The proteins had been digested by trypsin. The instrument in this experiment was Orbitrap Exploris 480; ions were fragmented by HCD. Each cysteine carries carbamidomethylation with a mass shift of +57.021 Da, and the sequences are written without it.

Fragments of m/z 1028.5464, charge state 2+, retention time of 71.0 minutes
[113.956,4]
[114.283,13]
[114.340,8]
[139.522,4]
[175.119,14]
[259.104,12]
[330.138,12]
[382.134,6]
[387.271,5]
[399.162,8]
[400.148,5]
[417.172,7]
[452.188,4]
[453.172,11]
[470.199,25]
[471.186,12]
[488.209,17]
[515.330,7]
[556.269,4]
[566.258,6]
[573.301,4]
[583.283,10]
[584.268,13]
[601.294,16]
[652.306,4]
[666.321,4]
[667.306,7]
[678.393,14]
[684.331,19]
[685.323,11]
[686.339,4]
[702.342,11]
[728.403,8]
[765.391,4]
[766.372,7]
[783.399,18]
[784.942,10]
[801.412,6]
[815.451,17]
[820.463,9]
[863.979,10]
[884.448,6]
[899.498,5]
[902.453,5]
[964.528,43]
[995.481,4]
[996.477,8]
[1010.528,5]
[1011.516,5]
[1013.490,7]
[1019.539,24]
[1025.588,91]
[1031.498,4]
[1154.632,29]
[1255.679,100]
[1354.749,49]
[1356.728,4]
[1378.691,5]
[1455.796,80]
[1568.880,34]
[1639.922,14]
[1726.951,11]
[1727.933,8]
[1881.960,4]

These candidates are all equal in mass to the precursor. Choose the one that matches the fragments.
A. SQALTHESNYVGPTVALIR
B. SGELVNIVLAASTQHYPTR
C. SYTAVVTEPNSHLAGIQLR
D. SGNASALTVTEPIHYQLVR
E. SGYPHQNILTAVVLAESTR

Answer: D
Number of matched b and y ions: 3 for A, 6 for B, 2 for C, 29 for D and 2 for E.

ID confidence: 99%
Matched peaks: y1 = 175.119; b3 = 259.104; b4 = 330.138; y3 = 387.271; b5-H2O = 399.162; b5-NH3 = 400.148; b5 = 417.172; b6-H2O = 470.199; b6-NH3 = 471.186; b6 = 488.209; y4 = 515.330; a7 = 573.301; b7-H2O = 583.283; b7-NH3 = 584.268; b7 = 601.294; y5 = 678.393; b8-H2O = 684.331; b8 = 702.342; y12^2+ = 728.403; b9-H2O = 783.399; y13^2+ = 784.942; b9 = 801.412; y6 = 815.451; y14^2+ = 820.463; y15^2+ = 863.979; b10-H2O = 884.448; y16^2+ = 899.498; b10 = 902.453; b11-H2O = 1013.490; prec-H2O^2+ = 1019.539; y8 = 1025.588; b11 = 1031.498; y9 = 1154.632; y10 = 1255.679; y11 = 1354.749; b14 = 1378.691; y12 = 1455.796; y13 = 1568.880; y14 = 1639.922; y15 = 1726.951; b18 = 1881.960